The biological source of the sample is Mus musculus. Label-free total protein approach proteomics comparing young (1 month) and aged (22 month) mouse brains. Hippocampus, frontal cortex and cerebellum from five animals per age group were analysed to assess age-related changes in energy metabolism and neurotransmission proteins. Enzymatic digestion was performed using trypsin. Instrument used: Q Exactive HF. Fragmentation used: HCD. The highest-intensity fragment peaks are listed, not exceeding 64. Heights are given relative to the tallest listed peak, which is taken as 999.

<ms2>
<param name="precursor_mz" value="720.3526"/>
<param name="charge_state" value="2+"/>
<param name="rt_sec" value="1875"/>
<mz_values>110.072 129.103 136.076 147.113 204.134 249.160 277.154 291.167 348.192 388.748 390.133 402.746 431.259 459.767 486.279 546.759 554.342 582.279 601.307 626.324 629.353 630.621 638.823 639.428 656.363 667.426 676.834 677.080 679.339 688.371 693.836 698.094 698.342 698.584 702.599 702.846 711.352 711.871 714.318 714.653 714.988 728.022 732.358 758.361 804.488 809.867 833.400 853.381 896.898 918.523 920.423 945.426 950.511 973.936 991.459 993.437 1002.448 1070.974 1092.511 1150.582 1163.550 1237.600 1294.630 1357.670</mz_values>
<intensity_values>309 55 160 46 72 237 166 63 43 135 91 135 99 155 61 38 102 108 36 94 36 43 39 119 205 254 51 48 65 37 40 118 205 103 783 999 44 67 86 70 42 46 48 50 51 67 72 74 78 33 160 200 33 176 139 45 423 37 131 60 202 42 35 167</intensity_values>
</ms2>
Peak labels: y10 = 1163.550; b2 +YI = 277.154; b3 +A = 348.192; b8 = 991.459; b9 +T = 1092.511; a2 = 249.160; prec-18(2+) = 711.352; imm Y = 136.076
Top candidate: YIAFTMYTTCII
Assignment confidence: likely, 65%
Precursor neutral mass: 1438.691 Da